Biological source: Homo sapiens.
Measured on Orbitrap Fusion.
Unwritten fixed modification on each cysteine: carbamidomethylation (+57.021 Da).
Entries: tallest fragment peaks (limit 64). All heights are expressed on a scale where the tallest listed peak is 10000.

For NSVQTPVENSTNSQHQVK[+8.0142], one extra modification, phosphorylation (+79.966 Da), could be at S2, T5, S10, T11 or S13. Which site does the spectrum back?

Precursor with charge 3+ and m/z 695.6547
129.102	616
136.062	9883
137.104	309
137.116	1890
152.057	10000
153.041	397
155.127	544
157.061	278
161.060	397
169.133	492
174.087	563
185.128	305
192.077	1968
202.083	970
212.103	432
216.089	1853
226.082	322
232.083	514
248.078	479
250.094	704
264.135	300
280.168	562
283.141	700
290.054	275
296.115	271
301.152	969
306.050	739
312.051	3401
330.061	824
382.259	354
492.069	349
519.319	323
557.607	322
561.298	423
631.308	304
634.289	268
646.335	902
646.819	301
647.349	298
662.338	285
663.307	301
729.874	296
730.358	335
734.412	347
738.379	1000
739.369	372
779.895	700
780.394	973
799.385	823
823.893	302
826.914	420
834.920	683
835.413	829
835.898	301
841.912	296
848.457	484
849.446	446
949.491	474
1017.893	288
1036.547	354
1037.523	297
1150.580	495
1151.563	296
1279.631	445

Placement on T5 fits b2 at 202.083 and b3 at 301.152; placement on S2 does not. A fit to y13^2+ at 738.379, y10 at 1150.580 and y11 at 1279.631 is obtained with T5 and not with S10. Evidence: y13^2+ at 738.379, y8 at 949.491 and y10 at 1150.580. Fits T5. Does not fit T11. The location is T5: NSVQT[+79.9663]PVENSTNSQHQVK[+8.0142].

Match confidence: 99%
Explained peaks:
m/z 137.116: y1-18
m/z 738.379: y13^2+
m/z 780.394: y14-98^2+ M+1
m/z 202.083: b2
m/z 301.152: b3
m/z 283.141: b3-18
m/z 779.895: y14-98^2+
m/z 174.087: a2
m/z 155.127: y1
m/z 1150.580: y10
m/z 848.457: y7
m/z 949.491: y8
m/z 849.446: y7 M+1
m/z 1279.631: y11
m/z 382.259: y3
m/z 1036.547: y9
m/z 734.412: y6
m/z 519.319: y4
m/z 631.308: y11-18^2+
m/z 729.874: y13-17^2+